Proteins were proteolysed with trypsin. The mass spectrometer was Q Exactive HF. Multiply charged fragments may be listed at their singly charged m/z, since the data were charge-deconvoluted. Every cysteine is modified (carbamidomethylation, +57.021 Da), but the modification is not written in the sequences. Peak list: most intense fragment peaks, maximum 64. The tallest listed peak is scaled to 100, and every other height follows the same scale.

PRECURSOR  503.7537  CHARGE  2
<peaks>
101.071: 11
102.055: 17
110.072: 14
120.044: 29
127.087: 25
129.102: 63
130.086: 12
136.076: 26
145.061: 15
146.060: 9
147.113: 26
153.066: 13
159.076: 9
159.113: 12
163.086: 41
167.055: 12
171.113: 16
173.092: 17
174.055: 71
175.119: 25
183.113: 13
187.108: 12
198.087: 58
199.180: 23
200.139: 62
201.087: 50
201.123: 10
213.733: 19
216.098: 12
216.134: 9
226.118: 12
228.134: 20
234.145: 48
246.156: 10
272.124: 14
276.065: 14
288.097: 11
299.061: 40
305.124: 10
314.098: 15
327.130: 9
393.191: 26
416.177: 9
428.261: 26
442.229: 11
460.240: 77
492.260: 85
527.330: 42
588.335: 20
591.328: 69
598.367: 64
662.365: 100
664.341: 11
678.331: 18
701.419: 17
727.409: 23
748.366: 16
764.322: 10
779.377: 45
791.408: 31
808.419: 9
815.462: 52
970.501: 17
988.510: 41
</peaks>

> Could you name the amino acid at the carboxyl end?
Arginine, symbol R.

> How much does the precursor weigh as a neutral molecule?
1005.493 Da, found by subtracting 1.00728 from the m/z and multiplying the difference by 2.

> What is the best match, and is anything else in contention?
{"GSAEAVVM[Oxidation]AR": 0.99}

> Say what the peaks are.
175.119 = y1 +R; 246.156 = y2 +A; 393.191 = y3 +M[Oxidation]; 492.260 = y4 +V; 591.328 = y5 +V; 662.365 = y6 +A; 791.408 = y7 +E; 145.061 = b2 +GS; 216.098 = b3 +A; 416.177 = b5 +EA; 428.261 = y4-64; 527.330 = y5-64; 598.367 = y6-64; 727.409 = y7-64; 198.087 = b3-18; 327.130 = b4-18; 272.124 = int. AEA; 102.055 = Imm-E

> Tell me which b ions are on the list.
b2, b3 and b5.